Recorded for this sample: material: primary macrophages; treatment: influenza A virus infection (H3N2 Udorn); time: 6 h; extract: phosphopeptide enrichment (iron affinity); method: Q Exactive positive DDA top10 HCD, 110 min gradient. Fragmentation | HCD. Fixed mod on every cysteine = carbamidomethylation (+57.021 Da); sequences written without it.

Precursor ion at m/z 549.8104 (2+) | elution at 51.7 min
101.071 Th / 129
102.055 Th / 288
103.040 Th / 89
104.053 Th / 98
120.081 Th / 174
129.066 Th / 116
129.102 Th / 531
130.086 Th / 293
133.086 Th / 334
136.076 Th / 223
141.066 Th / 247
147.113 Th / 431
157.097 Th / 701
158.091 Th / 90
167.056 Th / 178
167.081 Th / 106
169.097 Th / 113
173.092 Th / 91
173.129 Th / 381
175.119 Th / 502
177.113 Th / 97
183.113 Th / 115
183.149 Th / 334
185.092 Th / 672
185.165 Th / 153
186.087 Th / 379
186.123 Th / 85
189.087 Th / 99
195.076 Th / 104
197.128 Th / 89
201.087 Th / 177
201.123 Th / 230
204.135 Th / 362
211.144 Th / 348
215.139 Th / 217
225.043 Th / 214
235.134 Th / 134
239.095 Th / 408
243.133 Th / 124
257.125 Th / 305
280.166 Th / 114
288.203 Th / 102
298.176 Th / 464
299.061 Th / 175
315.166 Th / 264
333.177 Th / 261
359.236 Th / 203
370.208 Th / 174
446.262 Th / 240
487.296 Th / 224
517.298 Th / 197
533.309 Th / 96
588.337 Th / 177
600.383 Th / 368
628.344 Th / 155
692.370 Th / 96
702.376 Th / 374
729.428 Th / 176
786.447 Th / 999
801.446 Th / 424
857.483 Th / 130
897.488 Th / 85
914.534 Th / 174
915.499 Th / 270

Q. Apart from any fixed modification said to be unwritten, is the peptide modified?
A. No.

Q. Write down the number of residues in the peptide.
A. The peptide has 11 residues.

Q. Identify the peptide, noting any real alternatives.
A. SPLVNAALEGK (very high)

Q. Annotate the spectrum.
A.
102.055 → immonium E
129.102 → y(1)-18
130.086 → y(1)-17
147.113 → y(1)
157.097 → a(2)
167.081 → b(2)-18
185.092 → b(2)
186.123 → y(2)-18
204.135 → y(2)
257.125 → NAA internal
280.166 → b(3)-18
298.176 → b(3)
315.166 → y(3)-18
333.177 → y(3)
370.208 → NAAL internal
446.262 → y(4)
517.298 → y(5)
588.337 → y(6)
702.376 → y(7)
801.446 → y(8)
914.534 → y(9)

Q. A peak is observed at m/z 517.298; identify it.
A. The peak at m/z 517.298 is assigned to y(5), which represents the last 5 residues (ALEGK), charge 1+.

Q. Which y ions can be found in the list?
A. y1, y2, y3, y4, y5, y6, y7, y8 and y9.

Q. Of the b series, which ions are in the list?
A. b2 and b3.